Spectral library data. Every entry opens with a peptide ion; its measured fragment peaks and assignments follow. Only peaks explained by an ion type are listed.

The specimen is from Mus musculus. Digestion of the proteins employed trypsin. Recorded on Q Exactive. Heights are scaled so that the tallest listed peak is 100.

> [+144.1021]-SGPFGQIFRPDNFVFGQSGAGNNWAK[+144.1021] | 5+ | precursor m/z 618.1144
101.071 7 imm. Q
120.081 100 imm. F
129.066 6 internal GA
145.061 3 internal SG
145.108 9 intact tag
159.092 40 imm. W
186.087 10 internal GQ
198.087 4 internal QS-H2O
204.146 4 a(1)
205.097 5 internal FG
216.098 5 internal QS
232.141 10 b(1)
255.109 4 internal GQS-H2O
266.156 4 y(3)-NH3++
273.119 5 internal GQS
289.163 4 b(2)
291.215 59 y(1)
327.130 6 internal PDN
333.155 5 internal FGQ
362.252 90 y(2)
505.290 7 a(4)
533.284 10 b(4)
548.332 20 y(3)
567.813 7 b(9)++
590.307 6 b(5)
645.349 4 y(4)-NH3
662.376 7 y(4)
673.853 47 b(11)++
718.368 18 b(6)
722.364 8 b(12)-NH3++
730.875 93 b(12)++
804.409 44 b(13)++
816.413 5 y(6)-NH3
831.449 7 b(7)
833.440 9 y(6)
845.432 5 b(14)-NH3++
853.943 18 b(14)++
961.499 6 y(8)
1048.533 8 y(9)
Assignment confidence: very strong, 99%

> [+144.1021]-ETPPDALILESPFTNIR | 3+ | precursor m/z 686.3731
120.081 7 imm. F
175.119 18 y(1)
199.180 8 internal LI-CO
215.139 9 internal LE-CO
217.133 7 internal PF-CO
227.176 5 internal LI
243.134 13 internal LE
245.128 5 internal PF
271.176 4 y(2)-NH3
274.151 4 b(1)
284.122 3 internal PDA
288.202 4 y(2)
310.139 9 internal PPD
312.155 3 internal LES-H2O
330.165 3 internal LES
346.176 3 internal PFT
374.212 7 y(6)++
375.198 11 b(2)
381.177 20 internal PPDA
385.218 5 y(3)-NH3
402.247 5 y(3)
454.240 3 b(3)-H2O
460.219 4 internal PFTN
486.267 4 y(4)-NH3
494.260 19 internal PPDAL
503.294 11 y(4)
586.330 3 y(10)-H2O++
607.344 5 internal PPDALI
650.363 11 y(5)
666.323 4 b(5)-H2O
684.332 52 b(5)
730.386 5 y(6)-NH3
747.415 50 y(6)
755.369 100 b(6)
834.447 43 y(7)
835.450 46 y(7) M+1
840.460 5 a(7)
850.442 3 b(7)-H2O
868.453 70 b(7)
945.478 6 y(8)-H2O
963.490 38 y(8)
964.492 43 y(8) M+1
981.537 8 b(8)
1058.559 4 y(9)-H2O
1059.559 4 y(9)-H2O M+1
1076.573 25 y(9)
1189.654 4 y(10)
1190.660 6 y(10) M+1
Assignment confidence: very strong, 99%

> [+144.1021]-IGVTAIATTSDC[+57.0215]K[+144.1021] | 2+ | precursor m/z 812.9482
145.108 38 intact tag
173.092 5 internal TA
230.197 11 a(1)
258.193 16 b(1)
291.214 28 y(1)
315.215 18 b(2)
329.182 5 internal GVTA
386.288 50 a(3)
414.284 50 b(3)
434.219 6 y(2)-NH3
451.246 100 y(2)
497.321 32 b(4)-H2O
515.330 19 b(4)
558.373 5 a(5)
566.271 15 y(3)
568.358 16 b(5)-H2O
586.368 41 b(5)
653.304 22 y(4)
671.459 4 a(6)
699.452 12 b(6)
754.352 18 y(5)
770.492 7 b(7)
855.399 23 y(6)
908.427 5 y(7)-H2O
926.436 33 y(7)
1039.525 15 y(8)
1110.562 8 y(9)
1211.600 12 y(10)
1367.695 4 y(12)
Assignment confidence: very strong, 99%

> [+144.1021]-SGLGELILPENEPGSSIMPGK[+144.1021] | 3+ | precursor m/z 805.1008
145.108 11 intact tag
155.081 7 internal PG
199.108 7 internal PE-CO
223.147 3 y(3)++
224.103 4 internal PGS-H2O
226.083 6 internal EN-H2O
227.103 14 internal PE
242.114 7 internal PGS
244.093 8 internal EN
291.215 36 y(1)
329.145 6 internal PGSS
341.145 18 internal PEN
348.236 17 y(2)
374.252 7 a(3)
402.247 13 b(3)
442.231 4 internal PGSSI
445.289 100 y(3)
459.269 9 b(4)
470.188 17 internal PENE
560.316 8 a(5)
576.330 34 y(4)
588.311 69 b(5)
673.400 11 a(6)
689.415 4 y(5)
701.395 80 b(6)
776.450 4 y(6)
786.488 5 a(7)
814.480 49 b(7)
920.500 4 y(8)
927.564 17 b(8)
1017.555 15 y(9)
Assignment confidence: very strong, 99%